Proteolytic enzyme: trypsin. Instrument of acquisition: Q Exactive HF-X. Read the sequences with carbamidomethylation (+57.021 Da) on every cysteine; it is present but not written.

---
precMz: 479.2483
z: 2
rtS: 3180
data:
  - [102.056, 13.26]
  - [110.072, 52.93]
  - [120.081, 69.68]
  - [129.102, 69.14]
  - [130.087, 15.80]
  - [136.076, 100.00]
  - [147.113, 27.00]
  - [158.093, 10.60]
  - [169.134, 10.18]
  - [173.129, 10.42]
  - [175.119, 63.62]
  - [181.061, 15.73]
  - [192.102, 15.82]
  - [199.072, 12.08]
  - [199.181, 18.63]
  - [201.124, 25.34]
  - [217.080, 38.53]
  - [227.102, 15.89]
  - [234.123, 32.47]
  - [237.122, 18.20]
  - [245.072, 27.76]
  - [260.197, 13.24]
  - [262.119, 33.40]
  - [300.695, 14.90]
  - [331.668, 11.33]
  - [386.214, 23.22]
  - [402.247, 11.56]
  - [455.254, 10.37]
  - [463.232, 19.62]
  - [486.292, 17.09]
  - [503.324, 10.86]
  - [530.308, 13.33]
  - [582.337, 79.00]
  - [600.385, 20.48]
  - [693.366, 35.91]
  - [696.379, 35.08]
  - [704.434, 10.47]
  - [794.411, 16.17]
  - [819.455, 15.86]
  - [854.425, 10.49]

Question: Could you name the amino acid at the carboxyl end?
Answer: R (arginine).

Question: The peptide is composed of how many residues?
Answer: 9 residues in total.

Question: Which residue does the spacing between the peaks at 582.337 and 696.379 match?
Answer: Here the gap is 114.042, a match for asparagine (N) with its residue mass of 114.043.

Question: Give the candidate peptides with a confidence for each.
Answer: NFNPVGPGR (firm)

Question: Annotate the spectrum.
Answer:
120.081,imm(F)
158.093,y_1-NH3
175.119,y_1
234.123,a_2
262.119,b_2
386.214,y_4
582.337,y_6
696.379,y_7

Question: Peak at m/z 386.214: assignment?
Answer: m/z 386.214 = y_4; the last 4 residues (GPGR), charge 1+.

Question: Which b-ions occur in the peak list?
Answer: b2.

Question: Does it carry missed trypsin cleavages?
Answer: It has none.

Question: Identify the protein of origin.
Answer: Lymphocyte expansion molecule (DPMN_105100, A0A9D4K237, Dreissena polymorpha), residues 335 to 343.